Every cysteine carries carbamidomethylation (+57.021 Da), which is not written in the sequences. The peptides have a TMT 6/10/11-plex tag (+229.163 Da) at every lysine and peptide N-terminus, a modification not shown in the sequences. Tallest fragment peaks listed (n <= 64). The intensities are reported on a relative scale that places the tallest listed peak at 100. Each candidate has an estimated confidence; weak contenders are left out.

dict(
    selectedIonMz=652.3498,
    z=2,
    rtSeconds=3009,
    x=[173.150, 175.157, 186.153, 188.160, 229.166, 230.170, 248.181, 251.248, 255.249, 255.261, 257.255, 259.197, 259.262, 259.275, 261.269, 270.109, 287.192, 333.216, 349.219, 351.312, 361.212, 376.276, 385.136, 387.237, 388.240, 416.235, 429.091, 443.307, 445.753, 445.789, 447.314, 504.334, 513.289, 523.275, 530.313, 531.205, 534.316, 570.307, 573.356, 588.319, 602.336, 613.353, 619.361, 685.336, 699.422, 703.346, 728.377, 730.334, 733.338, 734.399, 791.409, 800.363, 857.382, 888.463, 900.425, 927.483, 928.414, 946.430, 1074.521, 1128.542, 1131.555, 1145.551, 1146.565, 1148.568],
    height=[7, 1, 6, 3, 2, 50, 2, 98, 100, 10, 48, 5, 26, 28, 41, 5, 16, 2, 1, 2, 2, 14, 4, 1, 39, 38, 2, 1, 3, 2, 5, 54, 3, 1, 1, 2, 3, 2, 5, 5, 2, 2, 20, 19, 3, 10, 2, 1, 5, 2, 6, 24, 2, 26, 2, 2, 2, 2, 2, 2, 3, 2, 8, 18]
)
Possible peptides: {"GEPGDN(deam)GAK": "firm, 99%"}
Mods: deamidation on N6; Molecular formula: C49[13C]8H92N12[15N]2O20; Monoisotopic mass: 1302.6821 Da; Precursor error: +2.2 ppm; Intensity explained: 42%; Bond coverage: 8 of 8
Peak annotations:
whole tag	230.17
a1	259.20
internal-PGD	270.11
b1	287.19
y1	376.28
internal-PGDN(deam)	385.14
a2	388.24
b2	416.24
y2	447.31
y3	504.33
b3	513.29
b4	570.31
y4-17	602.34
y4	619.36
b5	685.34
y6	791.41
b6	800.36
b7	857.38
y7	888.46
a8	900.43
b8	928.41

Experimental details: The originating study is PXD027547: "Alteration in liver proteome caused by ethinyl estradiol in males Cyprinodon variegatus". The biological source of the sample is Cyprinodon variegatus. Conditions of this sample: run type: fraction series; material: liver; sex: male; TMT mix: 5 ethinyl estradiol 100 ng/L pools and 5 solvent control (DMSO) pools; time: 7 days exposure. Digest: trypsin. Instrument | LTQ Orbitrap Elite.